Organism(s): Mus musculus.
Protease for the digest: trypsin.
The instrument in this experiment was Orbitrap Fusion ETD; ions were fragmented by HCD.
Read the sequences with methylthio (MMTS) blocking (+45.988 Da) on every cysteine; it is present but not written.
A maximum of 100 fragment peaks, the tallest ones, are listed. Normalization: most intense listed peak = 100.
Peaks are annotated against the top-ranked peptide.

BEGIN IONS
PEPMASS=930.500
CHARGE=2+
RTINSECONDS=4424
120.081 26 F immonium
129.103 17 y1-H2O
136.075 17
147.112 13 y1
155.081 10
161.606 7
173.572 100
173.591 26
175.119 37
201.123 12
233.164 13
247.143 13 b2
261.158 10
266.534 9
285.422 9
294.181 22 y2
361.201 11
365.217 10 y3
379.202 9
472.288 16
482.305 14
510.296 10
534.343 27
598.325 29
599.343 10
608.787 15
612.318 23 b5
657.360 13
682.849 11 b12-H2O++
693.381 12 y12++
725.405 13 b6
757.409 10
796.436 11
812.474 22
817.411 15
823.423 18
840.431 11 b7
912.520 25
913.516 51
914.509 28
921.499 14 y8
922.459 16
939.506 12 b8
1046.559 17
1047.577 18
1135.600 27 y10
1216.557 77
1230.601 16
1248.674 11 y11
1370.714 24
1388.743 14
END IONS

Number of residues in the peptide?
Residue count: 16.

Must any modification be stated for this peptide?
No, none.

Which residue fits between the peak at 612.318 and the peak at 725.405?
Spacing 113.087 -> leucine or isoleucine (L/I), residue mass 113.084.

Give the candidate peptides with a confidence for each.
VFVEHIDVLENSLAFK
Confidence: 0.99

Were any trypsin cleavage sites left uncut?
No.

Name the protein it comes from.
Major urinary protein 5 (Mup5, P11591), residues 58 to 73.

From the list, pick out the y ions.
y1, y2, y3, y8, y10, y11 and y12.